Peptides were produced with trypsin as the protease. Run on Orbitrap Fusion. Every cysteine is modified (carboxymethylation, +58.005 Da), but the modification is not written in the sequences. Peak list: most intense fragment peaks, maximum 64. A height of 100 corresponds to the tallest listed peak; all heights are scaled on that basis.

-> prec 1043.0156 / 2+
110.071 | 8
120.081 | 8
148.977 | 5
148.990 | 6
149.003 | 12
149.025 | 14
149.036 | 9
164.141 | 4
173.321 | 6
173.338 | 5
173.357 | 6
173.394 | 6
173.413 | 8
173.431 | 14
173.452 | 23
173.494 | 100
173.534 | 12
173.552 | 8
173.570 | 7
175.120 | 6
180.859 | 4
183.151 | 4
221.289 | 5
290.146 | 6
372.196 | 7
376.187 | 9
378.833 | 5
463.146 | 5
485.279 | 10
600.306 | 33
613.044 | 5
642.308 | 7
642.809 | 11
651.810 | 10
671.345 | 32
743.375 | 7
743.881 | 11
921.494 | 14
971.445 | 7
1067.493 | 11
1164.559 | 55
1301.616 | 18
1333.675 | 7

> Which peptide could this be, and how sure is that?
[Gln->pyro-Glu]-QLFLDAIHPTEAIFSEDR (0.99)

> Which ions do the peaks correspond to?
110.07 (H immonium); 120.08 (F immonium); 175.12 (y1); 290.15 (y2); 372.20 (b3); 376.19 (internal FLD); 485.28 (b4); 600.31 (b5); 642.31 (y11-18^2); 671.35 (b6); 743.38 (y13^2); 743.88 (y13^2 iso1); 921.49 (b8); 1164.56 (y10); 1301.62 (y11)

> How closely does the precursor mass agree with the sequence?
The error is -2.3 ppm, given a calculated m/z of 1043.0180.

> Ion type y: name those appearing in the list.
y1, y2, y10, y11 and y13.

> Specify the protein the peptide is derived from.
HMG box transcription factor BBX (BBX, Q8WY36), residues 774 to 791.